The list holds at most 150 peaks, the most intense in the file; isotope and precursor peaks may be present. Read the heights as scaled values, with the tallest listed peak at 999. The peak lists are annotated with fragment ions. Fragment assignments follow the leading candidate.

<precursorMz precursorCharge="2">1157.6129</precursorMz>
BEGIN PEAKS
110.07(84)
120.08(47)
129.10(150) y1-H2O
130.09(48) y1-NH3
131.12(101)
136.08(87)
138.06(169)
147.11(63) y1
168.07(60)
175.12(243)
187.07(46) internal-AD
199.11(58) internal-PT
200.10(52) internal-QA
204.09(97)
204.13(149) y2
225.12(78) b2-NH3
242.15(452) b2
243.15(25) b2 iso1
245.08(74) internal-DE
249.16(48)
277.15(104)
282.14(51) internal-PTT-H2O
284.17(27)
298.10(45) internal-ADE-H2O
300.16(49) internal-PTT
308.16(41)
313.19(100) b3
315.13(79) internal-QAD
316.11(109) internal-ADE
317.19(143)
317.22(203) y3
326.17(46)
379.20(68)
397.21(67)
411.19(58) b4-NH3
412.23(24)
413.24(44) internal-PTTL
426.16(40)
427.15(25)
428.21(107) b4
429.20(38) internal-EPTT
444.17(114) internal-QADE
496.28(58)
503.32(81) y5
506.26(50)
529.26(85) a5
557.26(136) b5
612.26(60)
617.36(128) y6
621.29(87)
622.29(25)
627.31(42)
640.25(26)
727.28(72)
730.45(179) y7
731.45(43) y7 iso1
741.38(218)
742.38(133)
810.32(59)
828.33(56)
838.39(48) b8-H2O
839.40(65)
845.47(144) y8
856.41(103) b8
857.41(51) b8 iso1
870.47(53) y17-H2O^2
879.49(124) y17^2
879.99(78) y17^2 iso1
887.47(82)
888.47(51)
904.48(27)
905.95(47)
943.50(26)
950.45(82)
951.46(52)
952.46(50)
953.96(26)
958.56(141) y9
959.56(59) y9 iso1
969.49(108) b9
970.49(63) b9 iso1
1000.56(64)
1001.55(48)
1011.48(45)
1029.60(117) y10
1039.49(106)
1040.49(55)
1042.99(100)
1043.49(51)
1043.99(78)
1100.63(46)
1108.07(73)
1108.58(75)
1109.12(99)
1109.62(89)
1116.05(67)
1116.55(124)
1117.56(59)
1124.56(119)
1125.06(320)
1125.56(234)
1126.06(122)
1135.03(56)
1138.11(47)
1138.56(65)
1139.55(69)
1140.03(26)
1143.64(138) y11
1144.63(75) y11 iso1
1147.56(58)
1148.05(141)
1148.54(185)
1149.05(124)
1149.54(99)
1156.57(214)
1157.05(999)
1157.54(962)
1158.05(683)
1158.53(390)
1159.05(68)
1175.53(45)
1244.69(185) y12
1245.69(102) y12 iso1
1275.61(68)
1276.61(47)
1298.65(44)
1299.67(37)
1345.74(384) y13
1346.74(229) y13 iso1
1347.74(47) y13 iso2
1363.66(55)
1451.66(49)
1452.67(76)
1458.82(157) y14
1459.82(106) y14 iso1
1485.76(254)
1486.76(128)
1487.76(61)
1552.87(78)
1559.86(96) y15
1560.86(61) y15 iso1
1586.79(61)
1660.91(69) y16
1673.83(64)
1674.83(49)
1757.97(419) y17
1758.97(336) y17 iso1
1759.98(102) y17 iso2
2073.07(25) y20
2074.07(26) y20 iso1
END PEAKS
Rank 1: IQADEPTTLTTNALDLNSVLGK
Estimated confidence: 99%
PTMs: none; Chemical formula: C99H168N26O37; Precursor mass error: +2.1 ppm; Backbone bonds with an ion: 19 of 21; Source protein: Aminoacyl tRNA synthase complex-interacting multifunctional protein 2 (AIMP2, Q13155); Observed mass: 2313.211 Da
Apparently also in the isolation window: LDNC(cam)HSTPLHVAEYMLDAAR, 2+, precursor 1157.04. Ions: y1 = 175.12 | y3 = 317.19 | b5 = 640.25 | b6 = 727.28 | b7 = 828.33 | y9 = 1039.49 | y10 = 1138.56 | b10 = 1175.53 | y11 = 1275.61 | y13 = 1485.76 | y15 = 1673.83

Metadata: This one is from Homo sapiens. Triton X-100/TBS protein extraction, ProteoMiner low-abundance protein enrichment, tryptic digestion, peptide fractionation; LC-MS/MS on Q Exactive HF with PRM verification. Conditions of this sample: material: bladder tissue; method: LC-MS/MS, Q Exactive HF. Fragmentation was carried out by HCD.